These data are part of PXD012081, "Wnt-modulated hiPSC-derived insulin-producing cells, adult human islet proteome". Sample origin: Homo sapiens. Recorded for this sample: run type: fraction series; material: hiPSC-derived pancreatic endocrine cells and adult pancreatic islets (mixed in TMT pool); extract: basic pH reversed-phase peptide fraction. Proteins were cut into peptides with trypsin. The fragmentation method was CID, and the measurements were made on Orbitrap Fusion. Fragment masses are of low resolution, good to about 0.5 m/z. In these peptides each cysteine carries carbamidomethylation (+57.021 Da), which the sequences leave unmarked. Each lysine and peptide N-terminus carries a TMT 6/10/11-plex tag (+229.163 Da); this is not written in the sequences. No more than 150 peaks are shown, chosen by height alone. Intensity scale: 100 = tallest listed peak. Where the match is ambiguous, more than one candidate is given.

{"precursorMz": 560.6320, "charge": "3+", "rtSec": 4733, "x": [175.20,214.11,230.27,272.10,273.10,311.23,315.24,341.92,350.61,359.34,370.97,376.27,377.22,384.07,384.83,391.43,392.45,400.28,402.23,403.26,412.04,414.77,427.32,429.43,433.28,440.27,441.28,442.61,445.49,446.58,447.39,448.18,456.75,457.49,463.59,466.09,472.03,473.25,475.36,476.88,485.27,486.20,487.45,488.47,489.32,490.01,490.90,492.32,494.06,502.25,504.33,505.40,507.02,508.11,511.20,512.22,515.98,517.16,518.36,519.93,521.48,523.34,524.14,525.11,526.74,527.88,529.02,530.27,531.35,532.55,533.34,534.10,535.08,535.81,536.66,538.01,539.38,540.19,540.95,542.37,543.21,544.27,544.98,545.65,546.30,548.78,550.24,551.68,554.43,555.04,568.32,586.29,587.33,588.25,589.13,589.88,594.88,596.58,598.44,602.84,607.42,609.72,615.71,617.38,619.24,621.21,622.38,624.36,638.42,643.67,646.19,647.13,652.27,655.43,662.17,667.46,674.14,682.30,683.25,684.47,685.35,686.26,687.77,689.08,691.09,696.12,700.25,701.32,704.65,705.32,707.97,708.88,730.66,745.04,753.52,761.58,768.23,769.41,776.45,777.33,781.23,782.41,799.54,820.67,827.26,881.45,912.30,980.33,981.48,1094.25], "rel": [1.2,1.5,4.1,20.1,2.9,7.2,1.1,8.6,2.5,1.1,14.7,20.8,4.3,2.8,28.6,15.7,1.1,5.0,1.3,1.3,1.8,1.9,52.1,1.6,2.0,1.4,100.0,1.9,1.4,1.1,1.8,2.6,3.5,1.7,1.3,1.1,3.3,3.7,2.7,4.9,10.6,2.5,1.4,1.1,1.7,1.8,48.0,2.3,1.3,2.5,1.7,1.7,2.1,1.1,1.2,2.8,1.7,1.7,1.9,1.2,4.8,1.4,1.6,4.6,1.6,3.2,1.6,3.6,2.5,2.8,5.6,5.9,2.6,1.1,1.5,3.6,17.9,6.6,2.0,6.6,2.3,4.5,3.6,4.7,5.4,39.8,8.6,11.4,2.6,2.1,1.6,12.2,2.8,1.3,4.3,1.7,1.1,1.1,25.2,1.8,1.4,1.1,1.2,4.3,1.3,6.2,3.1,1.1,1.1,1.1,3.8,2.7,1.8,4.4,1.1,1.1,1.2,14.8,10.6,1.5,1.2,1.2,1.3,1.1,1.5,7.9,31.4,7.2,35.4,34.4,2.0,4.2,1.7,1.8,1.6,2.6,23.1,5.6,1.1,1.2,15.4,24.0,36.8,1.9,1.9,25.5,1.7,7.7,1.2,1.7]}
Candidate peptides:
1. M(ox)PM(ox)FIVNTNVPR, confident
Formula: C71[13C]4H123N18[15N]O20S2
Share of listed intensity explained: 53%
Bond coverage: 8 of 11
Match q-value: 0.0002
Protein: Macrophage migration inhibitory factor (MIF, P14174)
Protein positions: 1-12
Species: Homo sapiens
Order not fixed by the main ion series: M1-M3, P11-R12
Ion assignments:
441.28	b5(2+)
490.90	b6(2+)
799.54	y7
704.65	b10(2+)
700.25	y6
384.83	b4(2+)
881.45	b5
598.44	b8(2+)
782.41	y7-NH3
768.23	b4
272.10	y2
391.43	y7-H2O(2+)
682.30	y6-H2O
370.97	y3
586.29	y5
485.27	y4
341.92	y6-H2O(2+)
980.33	b6
701.32	y6 isotope
621.21	b3
769.41	b4 isotope
400.28	y7(2+)
530.27	y9(2+)
456.75	y8(2+)
622.38	b3 isotope
587.33	y5 isotope
486.20	y4 isotope
350.61	y6(2+)
981.48	b6 isotope